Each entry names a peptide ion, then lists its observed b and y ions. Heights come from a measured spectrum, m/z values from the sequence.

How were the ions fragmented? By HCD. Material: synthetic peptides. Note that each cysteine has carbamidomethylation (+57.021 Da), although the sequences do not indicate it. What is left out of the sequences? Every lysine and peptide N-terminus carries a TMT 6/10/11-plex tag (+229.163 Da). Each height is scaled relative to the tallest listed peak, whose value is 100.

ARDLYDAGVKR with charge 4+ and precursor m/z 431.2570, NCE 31
175.119 = 27% (y(1))
229.158 = 5% (b(2)++)
286.671 = 22% (b(3)++)
301.207 = 2% (b(1))
343.213 = 1% (b(4)++)
344.737 = 4% (y(4)++)
380.256 = 100% (y(5)++)
424.745 = 5% (b(5)++)
437.769 = 34% (y(6)++)
482.258 = 89% (b(6)++)
516.636 = 40% (b(10)+++)
517.777 = 7% (b(7)++)
519.301 = 30% (y(7)++)
546.288 = 36% (b(8)++)
575.843 = 19% (y(8)++)
595.822 = 6% (b(9)++)
633.356 = 10% (y(9)++)
685.419 = 2% (b(4))
874.531 = 2% (y(6))
1091.568 = 4% (b(8))

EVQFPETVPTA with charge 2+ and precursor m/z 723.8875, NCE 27
191.103 = 6% (y(2))
288.155 = 100% (y(3))
387.224 = 2% (y(4))
458.281 = 2% (b(2))
586.340 = 9% (b(3))
714.367 = 1% (y(7))
733.408 = 37% (b(4))
959.504 = 5% (b(6))
1060.551 = 14% (b(7))
1159.620 = 62% (b(8))

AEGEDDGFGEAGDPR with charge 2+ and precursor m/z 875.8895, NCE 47
175.119 = 67% (y(1))
272.172 = 100% (y(2))
301.207 = 11% (b(1))
430.250 = 8% (b(2))
487.271 = 3% (b(3))
616.314 = 3% (b(4))
731.341 = 4% (b(5))
846.368 = 5% (b(6))
903.389 = 4% (b(7))